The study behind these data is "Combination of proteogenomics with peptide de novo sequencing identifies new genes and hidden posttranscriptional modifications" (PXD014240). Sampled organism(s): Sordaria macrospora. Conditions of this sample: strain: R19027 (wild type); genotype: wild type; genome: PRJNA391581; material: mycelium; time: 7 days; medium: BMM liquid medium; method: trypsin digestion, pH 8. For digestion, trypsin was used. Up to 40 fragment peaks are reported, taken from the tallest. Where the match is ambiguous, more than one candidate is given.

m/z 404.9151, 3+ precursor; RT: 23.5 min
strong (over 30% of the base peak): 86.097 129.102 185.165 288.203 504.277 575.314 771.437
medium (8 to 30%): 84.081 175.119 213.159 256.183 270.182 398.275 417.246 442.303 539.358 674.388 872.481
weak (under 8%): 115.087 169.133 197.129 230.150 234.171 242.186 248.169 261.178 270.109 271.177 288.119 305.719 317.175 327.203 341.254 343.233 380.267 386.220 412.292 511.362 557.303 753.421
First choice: VIKTPVASEIR
Confidence: very high
Competing matches: n/a
Modifications: none
Theoretical neutral mass: 1211.7238 Da
Share of listed intensity explained: 84%
Backbone bonds with an ion: 9 of 10
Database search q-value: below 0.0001
Source protein: Nucleoporin NUP82 (SMACR_05282, A0A8S8ZLS3)
Position in protein: 116-126
Organism: Sordaria macrospora
Observed mass: 1211.723 Da
Peak annotations: y1 = 175.12, y2 = 288.20, y3 = 417.25, y4 = 504.28, y5 = 575.31, y6 = 674.39, y7 = 771.44, y7++ = 386.22, y8 = 872.48, b2 = 213.16, b3 = 341.25, b4 = 442.30, b5 = 539.36, b5++ = 270.18, y2-NH3 = 271.18, y5-H2O = 557.30, y7-H2O = 753.42, b5-H2O++ = 261.18, a2 = 185.17, a5 = 511.36, int(PV-CO) = 169.13, int(PV) = 197.13, int(KT) = 230.15, int(IK) = 242.19, int(ASE-H2O) = 270.11, int(ASE) = 288.12, int(KTP) = 327.20, int(IKT) = 343.23, K-NH3 immonium = 84.08, L/I immonium = 86.10